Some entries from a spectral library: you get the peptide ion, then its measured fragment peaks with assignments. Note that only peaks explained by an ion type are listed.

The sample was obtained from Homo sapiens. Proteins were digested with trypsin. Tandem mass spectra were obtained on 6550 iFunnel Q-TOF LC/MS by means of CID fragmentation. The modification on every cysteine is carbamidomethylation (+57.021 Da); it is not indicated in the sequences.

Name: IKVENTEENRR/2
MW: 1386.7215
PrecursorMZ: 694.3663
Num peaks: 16
72.080 999 imm(V)
86.096 507 imm(L/I)
175.118 699 y1
242.183 696 b2
323.242 337 b3-18
428.227 501 y3-17
445.257 283 y3
470.292 233 b4
573.768 280 y9(2+)
629.309 243 y10-17(2+)
685.856 456 precursor-17(2+)
814.422 512 b7
918.432 216 y7
943.469 250 b8
1030.432 238 y8-17
1129.521 258 y9-17
ID confidence: firm, 99%

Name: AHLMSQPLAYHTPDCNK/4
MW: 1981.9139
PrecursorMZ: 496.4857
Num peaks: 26
60.044 125 imm(S)
70.065 999 imm(P)
74.059 67 y1(2+)
84.044 724 imm(Q-17)
84.081 67 imm(K-17)
86.096 187 imm(L/I)
87.055 188 imm(N)
101.070 332 imm(Q)
104.053 121 imm(M)
110.071 229 imm(H)
129.103 114 y1-18
147.114 85 y1
209.103 130 b2
322.184 238 b3
325.656 140 b6-18(2+)
436.191 73 y7(2+)
439.205 148 y11(3+)
453.228 122 b4
522.247 144 b5-18
544.233 70 y9-18(2+)
553.239 214 y9(2+)
609.780 104 y10(2+)
633.269 154 y5
650.303 114 b6-18
658.307 415 y11(2+)
668.316 153 b6
ID confidence: firm, 99%

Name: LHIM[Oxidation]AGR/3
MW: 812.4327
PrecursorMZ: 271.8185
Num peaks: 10
86.095 414 imm(L/I)
110.070 363 imm(H)
158.091 58 y1-17
175.117 198 y1
232.137 170 y2
250.484 999 precursor-64(3+)
251.148 226 b2
256.133 123 b4(2+)
303.177 322 y3
364.232 191 b3
ID confidence: firm, 98%

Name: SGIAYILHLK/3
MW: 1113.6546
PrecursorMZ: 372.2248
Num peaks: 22
60.044 546 a1
86.096 999 imm(L/I)
110.070 78 imm(H)
117.064 204 a2
136.075 429 imm(Y)
143.119 363 GI-28 internal
145.061 257 b2
171.112 107 GI internal
207.111 154 AY-28 internal
235.107 45 AY internal
258.142 102 b3
329.181 74 b4
366.223 111 precursor-18(3+)
393.740 146 y6(2+)
397.254 116 y3
429.264 232 y7(2+)
485.806 203 y8(2+)
510.338 204 y4
514.316 452 y9(2+)
623.422 120 y5
786.479 45 y6
857.526 72 y7
ID confidence: firm, 99%